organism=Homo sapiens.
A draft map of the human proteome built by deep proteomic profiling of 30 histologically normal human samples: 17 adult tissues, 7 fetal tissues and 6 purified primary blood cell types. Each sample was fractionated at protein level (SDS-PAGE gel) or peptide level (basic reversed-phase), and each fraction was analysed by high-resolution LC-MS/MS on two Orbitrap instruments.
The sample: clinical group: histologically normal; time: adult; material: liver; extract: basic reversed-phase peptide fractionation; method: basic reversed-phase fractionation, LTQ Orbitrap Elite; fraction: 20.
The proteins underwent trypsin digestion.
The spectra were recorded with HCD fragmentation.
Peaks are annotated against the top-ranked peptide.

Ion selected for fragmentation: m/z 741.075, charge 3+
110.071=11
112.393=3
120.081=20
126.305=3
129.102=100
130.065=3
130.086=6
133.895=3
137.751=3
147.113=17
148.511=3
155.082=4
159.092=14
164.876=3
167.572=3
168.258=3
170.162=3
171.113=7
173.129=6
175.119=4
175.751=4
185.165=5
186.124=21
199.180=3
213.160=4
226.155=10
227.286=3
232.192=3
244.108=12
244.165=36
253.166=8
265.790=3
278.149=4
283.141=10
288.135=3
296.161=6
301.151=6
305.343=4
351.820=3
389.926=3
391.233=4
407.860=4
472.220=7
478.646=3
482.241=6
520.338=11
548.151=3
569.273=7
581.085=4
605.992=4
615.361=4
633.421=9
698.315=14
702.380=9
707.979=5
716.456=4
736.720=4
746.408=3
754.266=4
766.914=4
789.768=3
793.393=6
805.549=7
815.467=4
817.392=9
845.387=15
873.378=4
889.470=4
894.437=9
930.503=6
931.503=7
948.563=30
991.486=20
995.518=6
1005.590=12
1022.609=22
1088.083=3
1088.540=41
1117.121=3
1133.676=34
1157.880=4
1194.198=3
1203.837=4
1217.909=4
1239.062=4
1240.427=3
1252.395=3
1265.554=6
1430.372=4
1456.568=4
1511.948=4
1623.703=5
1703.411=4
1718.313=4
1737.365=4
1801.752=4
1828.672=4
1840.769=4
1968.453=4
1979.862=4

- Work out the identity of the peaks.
  147.113	y1
244.165	y2
391.233	y3
793.393	y6
894.437	y7
991.486	y8
1088.540	y9
520.338	b4
633.421	b5
948.563	b8
1005.590	b9
1133.676	b10
129.102	y1-H2O
130.086	y1-NH3
226.155	y2-H2O
253.166	b2-NH3
716.456	b6-H2O
278.149	PPT-H2O internal
296.161	PPT internal
301.151	DGK internal
472.220	PTWS internal
482.241	PPTW internal
569.273	PPTWS internal
698.315	PPTWSE internal
110.071	immonium H
120.081	immonium F
159.092	immonium W

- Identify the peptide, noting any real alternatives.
  LRHIITVDGKPPTWSEFPK, probability 0.99